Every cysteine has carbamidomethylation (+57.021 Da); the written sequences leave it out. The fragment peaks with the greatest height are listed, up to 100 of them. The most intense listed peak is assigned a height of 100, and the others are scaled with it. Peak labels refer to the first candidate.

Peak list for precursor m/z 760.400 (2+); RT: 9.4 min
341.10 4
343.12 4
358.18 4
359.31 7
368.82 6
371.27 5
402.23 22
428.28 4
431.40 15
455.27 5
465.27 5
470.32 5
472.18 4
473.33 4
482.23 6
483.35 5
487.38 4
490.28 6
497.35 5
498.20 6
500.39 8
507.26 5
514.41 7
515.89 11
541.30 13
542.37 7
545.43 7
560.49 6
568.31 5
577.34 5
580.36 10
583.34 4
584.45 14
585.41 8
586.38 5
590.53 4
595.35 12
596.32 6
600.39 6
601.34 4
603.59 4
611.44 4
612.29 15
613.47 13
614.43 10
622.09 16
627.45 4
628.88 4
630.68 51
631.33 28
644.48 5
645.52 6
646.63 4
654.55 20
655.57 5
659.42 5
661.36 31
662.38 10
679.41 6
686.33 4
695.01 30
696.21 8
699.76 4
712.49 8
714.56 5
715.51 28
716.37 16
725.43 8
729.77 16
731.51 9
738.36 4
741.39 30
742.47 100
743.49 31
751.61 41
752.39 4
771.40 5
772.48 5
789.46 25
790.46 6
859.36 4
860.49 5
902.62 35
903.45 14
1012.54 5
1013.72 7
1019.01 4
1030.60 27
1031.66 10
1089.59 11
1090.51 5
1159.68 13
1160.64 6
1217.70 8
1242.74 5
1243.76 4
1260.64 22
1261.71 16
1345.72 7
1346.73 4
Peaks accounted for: 431.40 -> y3 +QKR | 560.49 -> y4 +E | 661.36 -> y5 +T | 789.46 -> y6 +Q | 902.62 -> y7 +L | 1030.60 -> y8 +Q | 515.89 -> y8^2+ | 1159.68 -> y9 +E | 580.36 -> y9^2+ | 1260.64 -> y10 +T | 630.68 -> y10^2+ | 695.01 -> y11^2+ +K | 490.28 -> b4 | 731.51 -> b6 +QL | 1089.59 -> b9 +QTE | 1217.70 -> b10 +Q | 1345.72 -> b11 +K | 771.40 -> y6-H2O | 1012.54 -> y8-H2O | 1242.74 -> y10-H2O | 622.09 -> y10-H2O^2+ | 343.12 -> b3-H2O | 472.18 -> b4-H2O | 600.39 -> b5-H2O | 751.61 -> p-H2O^2+ | 662.38 -> y5 isotope | 790.46 -> y6 isotope | 903.45 -> y7 isotope | 1031.66 -> y8 isotope | 1090.51 -> b9 isotope | 1160.64 -> y9 isotope | 1261.71 -> y10 isotope | 1346.73 -> b11 isotope
Candidate: MKTEQLQTEQKR
Reliability: 99%
Not ruled out: none in contention
Calculated mass: 1518.7824 Da | Bonds covered: 11 of 11 | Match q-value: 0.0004 | Source protein: Ribose import permease protein RbsC (rbsC, P36948) | Location: 1-12 | Neutral mass: 1518.785 Da | Order not shown by the fragments: none

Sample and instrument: Species sampled: Bacillus subtilis subsp. subtilis str. 168. Sample details: strain: 168 trp+; material: cells (intracellular proteins); extract: Arg-C digest; method: LTQ Orbitrap Elite, CID. Fragmentation mode: CID. MS2 resolution: low (0.5 m/z tolerance).